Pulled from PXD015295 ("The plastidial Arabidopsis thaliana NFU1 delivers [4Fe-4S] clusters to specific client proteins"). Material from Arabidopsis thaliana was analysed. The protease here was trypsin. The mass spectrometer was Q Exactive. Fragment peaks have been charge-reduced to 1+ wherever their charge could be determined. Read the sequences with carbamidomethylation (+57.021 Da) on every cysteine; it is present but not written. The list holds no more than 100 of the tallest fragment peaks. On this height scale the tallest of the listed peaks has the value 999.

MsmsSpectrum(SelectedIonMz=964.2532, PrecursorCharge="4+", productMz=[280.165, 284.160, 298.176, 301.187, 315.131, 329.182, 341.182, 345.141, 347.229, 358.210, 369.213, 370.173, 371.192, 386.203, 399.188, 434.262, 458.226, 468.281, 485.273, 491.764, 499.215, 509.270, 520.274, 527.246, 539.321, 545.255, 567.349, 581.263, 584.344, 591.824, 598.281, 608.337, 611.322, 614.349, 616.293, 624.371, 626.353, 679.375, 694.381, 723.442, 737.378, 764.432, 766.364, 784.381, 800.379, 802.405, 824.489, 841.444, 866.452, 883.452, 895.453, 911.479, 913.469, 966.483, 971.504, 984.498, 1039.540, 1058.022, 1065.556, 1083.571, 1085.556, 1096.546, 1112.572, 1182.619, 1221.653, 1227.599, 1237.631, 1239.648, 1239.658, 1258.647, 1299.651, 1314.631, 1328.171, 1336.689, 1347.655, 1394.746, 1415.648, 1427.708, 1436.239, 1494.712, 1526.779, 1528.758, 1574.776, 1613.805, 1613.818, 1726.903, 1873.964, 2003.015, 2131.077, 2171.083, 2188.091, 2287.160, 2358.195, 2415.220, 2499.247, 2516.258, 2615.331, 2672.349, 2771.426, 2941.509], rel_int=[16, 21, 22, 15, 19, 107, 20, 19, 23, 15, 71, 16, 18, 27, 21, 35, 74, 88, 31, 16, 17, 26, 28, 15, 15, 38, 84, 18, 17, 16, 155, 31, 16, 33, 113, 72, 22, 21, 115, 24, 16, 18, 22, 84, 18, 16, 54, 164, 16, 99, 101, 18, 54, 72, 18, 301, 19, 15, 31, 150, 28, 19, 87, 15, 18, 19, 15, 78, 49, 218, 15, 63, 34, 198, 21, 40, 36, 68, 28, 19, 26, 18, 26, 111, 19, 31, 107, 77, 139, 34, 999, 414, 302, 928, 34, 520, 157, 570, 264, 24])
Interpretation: SLQESAPSLAVVGVTGAVGQEFLSVLSDRDFPYSSIK
Match confidence: 0.99
Formula: C172H273N43O57
Calculated monoisotopic mass: 3852.9785 Da
Error: +1.3 ppm
Share of listed intensity explained: 84%
Cleavage: one end was not made by the enzyme
Residues the ladder does not order: S1-Q3, P7-S8, R29-D30, P32-Y33, S35-K37
Assigned peaks:
| m/z | ion |
|---|---|
| 280.165 | PSL-18 internal |
| 298.176 | PSL internal |
| 301.187 | a3 |
| 315.131 | GQE internal |
| 329.182 | b3 |
| 345.141 | QES internal |
| 347.229 | y3 |
| 369.213 | APSL internal |
| 371.192 | LQE internal |
| 434.262 | y4 |
| 458.226 | b4 |
| 468.281 | PSLAV internal |
| 527.246 | b5-18 |
| 545.255 | b5 |
| 567.349 | PSLAVV internal |
| 598.281 | b6-18 |
| 616.293 | b6 |
| 694.381 | y6 |
| 800.379 | b8 |
| 841.444 | y7 |
| 895.453 | b9-18 |
| 913.469 | b9 |
| 966.483 | b10-18 |
| 984.498 | b10 |
| 1065.556 | b11-18 |
| 1083.571 | b11 |
| 1112.572 | y9 |
| 1221.653 | b13-18 |
| 1227.599 | y10 |
| 1239.658 | b13 |
| 1258.647 | y23(2+) |
| 1299.651 | y24-17(2+) |
| 1314.631 | y11 |
| 1328.171 | y25-17(2+) |
| 1336.689 | y25(2+) |
| 1427.708 | y12 |
| 1526.779 | y13 |
| 1613.818 | y14 |
| 1726.903 | y15 |
| 1873.964 | y16 |
| 2003.015 | y17 |
| 2131.077 | y18 |
| 2171.083 | y19-17 |
| 2188.091 | y19 |
| 2287.160 | y20 |
| 2358.195 | y21 |
| 2415.220 | y22 |
| 2499.247 | y23-17 |
| 2516.258 | y23 |
| 2615.331 | y24 |
| 2672.349 | y25 |
| 2771.426 | y26 |
| 2941.509 | y28 |